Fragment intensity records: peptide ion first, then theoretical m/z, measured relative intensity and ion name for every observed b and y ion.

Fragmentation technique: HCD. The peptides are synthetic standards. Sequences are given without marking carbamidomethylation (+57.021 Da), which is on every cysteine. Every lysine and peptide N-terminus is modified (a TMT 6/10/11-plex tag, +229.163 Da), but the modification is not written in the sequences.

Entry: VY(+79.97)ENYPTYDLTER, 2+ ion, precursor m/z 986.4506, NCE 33
- 175.1190 [51%] <y1+>
- 304.1616 [8%] <y2+>
- 329.2386 [44%] <b1+>
- 405.2092 [11%] <y3+>
- 518.2933 [100%] <y4+>
- 572.2683 [15%] <b2+>
- 633.3203 [12%] <y5+>
- 701.3109 [17%] <b3+>
- 796.3835 [8%] <y6+>
- 815.3538 [32%] <b4+>
- 897.4312 [4%] <y7+>
- 978.4171 [97%] <b5+>
- 994.4840 [59%] <y8+>
- 1075.4698 [2%] <b6+>
- 1157.5474 [14%] <y9+>
- 1176.5176 [4%] <b7+>
- 1271.5902 [13%] <y10+>
- 1339.5809 [2%] <b8+>
- 1400.6328 [6%] <y11+>
- 1454.6078 [27%] <b9+>
- 1567.6919 [3%] <b10+>
- 1643.6625 [11%] <y12+>
- 1797.7822 [6%] <b12+>

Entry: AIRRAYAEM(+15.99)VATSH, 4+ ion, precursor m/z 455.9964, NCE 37
- 156.0768 [100%] <y1+>
- 242.8361 [4%] <b4+++>
- 243.1088 [25%] <y2+>
- 266.5151 [3%] <b5+++>
- 320.8695 [3%] <b6+++>
- 344.1565 [14%] <y3+>
- 344.5486 [5%] <b7+++>
- 363.7504 [1%] <b4++>
- 387.5628 [60%] <b8+++>
- 415.1936 [18%] <y4+>
- 436.5746 [43%] <b9+++>
- 469.5974 [12%] <b10+++>
- 480.8007 [3%] <b6++>
- 493.2764 [7%] <b11+++>
- 514.2620 [7%] <y5+>
- 516.3192 [6%] <b7++>
- 580.8405 [42%] <b8++>
- 654.3582 [18%] <b9++>
- 703.8924 [4%] <b10++>
- 739.4110 [4%] <b11++>

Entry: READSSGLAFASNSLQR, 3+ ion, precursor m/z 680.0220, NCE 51
- 175.1190 [58%] <y1+>
- 193.6393 [11%] <b1++>
- 258.1606 [13%] <b2++>
- 293.6791 [7%] <b3++>
- 303.1775 [13%] <y2+>
- 351.1926 [100%] <b4++>
- 386.2713 [15%] <b1+>
- 394.7086 [13%] <b5++>
- 416.2616 [8%] <y3+>
- 438.2246 [20%] <b6++>
- 466.7354 [46%] <b7++>
- 503.2936 [11%] <y4+>
- 515.3139 [5%] <b2+>
- 523.2774 [17%] <b8++>
- 558.7960 [17%] <b9++>
- 586.3510 [9%] <b3+>
- 617.3365 [8%] <y5+>
- 701.3780 [38%] <b4+>
- 704.3686 [18%] <y6+>
- 775.4057 [17%] <y7+>
- 788.4100 [3%] <b5+>
- 875.4420 [7%] <b6+>
- 922.4741 [8%] <y8+>
- 932.4635 [25%] <b7+>
- 993.5112 [4%] <y9+>
- 1045.5476 [5%] <b8+>
- 1116.5847 [3%] <b9+>

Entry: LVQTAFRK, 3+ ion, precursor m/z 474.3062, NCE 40
- 266.6920 [9%] <y2++>
- 343.2543 [78%] <b1+>
- 375.7448 [4%] <y4++>
- 376.2757 [100%] <y1+>
- 426.2687 [5%] <y5++>
- 442.3227 [88%] <b2+>
- 490.2979 [10%] <y6++>
- 523.3214 [13%] <b7++>
- 539.8322 [23%] <y7++>
- 570.3813 [52%] <b3+>
- 671.4290 [26%] <b4+>
- 742.4661 [27%] <b5+>
- 851.5300 [13%] <y5+>
- 979.5886 [9%] <y6+>
- 1045.6356 [11%] <b7+>
- 1078.6571 [7%] <y7+>

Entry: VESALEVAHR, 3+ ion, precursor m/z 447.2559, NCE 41
- 156.5926 [7%] <y2++>
- 175.1190 [64%] <y1+>
- 192.1111 [6%] <y3++>
- 241.6453 [2%] <y4++>
- 312.1779 [17%] <y2+>
- 329.2386 [29%] <b1+>
- 383.2150 [47%] <y3+>
- 458.2812 [59%] <b2+>
- 482.2834 [47%] <y4+>
- 545.3132 [100%] <b3+>
- 611.3260 [40%] <y5+>
- 616.3503 [86%] <b4+>
- 724.4100 [8%] <y6+>
- 729.4344 [20%] <b5+>
- 858.4770 [9%] <b6+>